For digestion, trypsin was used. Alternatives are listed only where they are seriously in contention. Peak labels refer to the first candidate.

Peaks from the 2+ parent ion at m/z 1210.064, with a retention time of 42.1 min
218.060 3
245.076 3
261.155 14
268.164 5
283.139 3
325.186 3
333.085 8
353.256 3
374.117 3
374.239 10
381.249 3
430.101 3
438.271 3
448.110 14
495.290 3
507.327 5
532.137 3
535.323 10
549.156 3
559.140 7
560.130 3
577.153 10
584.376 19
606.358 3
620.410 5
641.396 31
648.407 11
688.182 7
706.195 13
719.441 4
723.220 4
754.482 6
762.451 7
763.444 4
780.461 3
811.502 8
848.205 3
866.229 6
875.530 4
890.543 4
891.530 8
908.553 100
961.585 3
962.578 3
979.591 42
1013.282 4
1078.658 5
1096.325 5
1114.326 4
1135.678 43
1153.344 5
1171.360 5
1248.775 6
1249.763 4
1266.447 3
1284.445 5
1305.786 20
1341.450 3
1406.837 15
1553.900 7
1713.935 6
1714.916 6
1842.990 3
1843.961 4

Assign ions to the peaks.
b2 (218.060), internal DE (245.076), y2 (261.155), internal VAP (268.164), internal GVAP (325.186), b3 (333.085), internal DEE (374.117), y3 (374.239), internal LGPI (381.249), b4-H2O (430.101), internal PIIN (438.271), b4 (448.110), internal PGLGPI (535.323), a5 (549.156), b5-H2O (559.140), b5 (577.153), y5 (584.376), y6 (641.396), b6-H2O (688.182), b6 (706.195), y7 (754.482), y8 (811.502), b7 (866.229), y9-NH3 (891.530), y9 (908.553), y10 (979.591), y11 (1078.658), b9-H2O (1096.325), y12 (1135.678), b10-H2O (1153.344), b10 (1171.360), y13 (1248.775), b11-H2O (1266.447), b11 (1284.445), y14 (1305.786), y15 (1406.837), y16 (1553.900), y17 (1713.935), y18 (1842.990)

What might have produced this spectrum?
C(+57.02)GDDEEC(+57.02)FTGIGVAPGLGPIINK (99%)